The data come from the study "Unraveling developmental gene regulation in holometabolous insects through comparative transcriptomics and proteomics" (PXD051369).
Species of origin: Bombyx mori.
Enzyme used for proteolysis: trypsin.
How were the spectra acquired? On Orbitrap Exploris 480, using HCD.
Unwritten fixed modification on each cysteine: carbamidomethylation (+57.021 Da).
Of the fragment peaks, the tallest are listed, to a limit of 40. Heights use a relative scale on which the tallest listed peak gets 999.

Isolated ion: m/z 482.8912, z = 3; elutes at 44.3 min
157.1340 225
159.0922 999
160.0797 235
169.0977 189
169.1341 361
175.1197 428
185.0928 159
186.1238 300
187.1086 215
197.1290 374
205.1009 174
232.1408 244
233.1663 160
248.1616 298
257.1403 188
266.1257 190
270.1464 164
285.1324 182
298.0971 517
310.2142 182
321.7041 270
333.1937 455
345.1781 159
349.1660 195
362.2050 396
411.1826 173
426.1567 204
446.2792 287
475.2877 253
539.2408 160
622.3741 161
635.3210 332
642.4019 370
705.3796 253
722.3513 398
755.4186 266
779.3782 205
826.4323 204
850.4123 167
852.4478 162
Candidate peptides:
  LCHQWSCINTK (0.99)
Modifications: only the fixed ones
Calculated monoisotopic mass: 1445.6544 Da
Explained intensity: 31%
Backbone bonds with an ion: 7 of 10
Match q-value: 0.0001
Stretches of unproven order: L1-H3, T10-K11
Peak annotations: 248.16 is y2 +TK, 362.21 is y3 +N, 475.29 is y4 +I, 635.32 is y5 +C, 722.35 is y6 +S, 411.18 is b3 +LCH, 539.24 is b4 +Q, 345.18 is y3-NH3, 426.16 is int CHQ, 159.09 is W immonium